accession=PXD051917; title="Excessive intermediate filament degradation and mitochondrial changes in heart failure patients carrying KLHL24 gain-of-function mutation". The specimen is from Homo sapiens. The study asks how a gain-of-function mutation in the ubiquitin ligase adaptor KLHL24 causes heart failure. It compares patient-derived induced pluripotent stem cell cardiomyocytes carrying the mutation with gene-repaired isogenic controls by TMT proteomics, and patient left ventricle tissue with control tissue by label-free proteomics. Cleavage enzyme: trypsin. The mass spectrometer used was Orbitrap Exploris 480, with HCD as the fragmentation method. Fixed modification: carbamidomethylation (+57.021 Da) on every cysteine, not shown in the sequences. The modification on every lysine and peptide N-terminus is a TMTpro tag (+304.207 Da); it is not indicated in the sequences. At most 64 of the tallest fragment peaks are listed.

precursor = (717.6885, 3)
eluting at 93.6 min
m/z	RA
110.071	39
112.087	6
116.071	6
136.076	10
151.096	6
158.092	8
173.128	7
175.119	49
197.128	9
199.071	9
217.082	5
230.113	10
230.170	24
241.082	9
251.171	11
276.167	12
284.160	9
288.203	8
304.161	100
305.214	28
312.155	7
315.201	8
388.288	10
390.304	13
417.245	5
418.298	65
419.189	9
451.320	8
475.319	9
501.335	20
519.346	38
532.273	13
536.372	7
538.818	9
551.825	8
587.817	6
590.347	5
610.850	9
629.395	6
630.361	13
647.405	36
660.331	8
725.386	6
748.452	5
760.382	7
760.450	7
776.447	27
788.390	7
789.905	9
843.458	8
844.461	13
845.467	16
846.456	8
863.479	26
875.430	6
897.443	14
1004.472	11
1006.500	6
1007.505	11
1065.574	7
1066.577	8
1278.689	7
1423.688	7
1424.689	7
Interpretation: MFYEEHLHLDDEIR
Certainty: near certain, 99%
Mods: only the fixed ones
Elemental formula: C90[13C]7H144N22[15N]2O29S
Calculated monoisotopic mass: 2150.0427 Da
Precursor error: +0.4 ppm
Explained intensity: 23%
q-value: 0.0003
Interpreted peaks: [(175.119, "y1"), (288.203, "y2"), (417.245, "y3"), (532.273, "y4"), (760.382, "y6"), (897.443, "y7"), (875.430, "b4"), (1004.472, "b5"), (158.092, "y1-NH3"), (110.071, "Imm-H"), (112.087, "Imm-R-NH3"), (136.076, "Imm-Y"), (305.214, "tag ion")]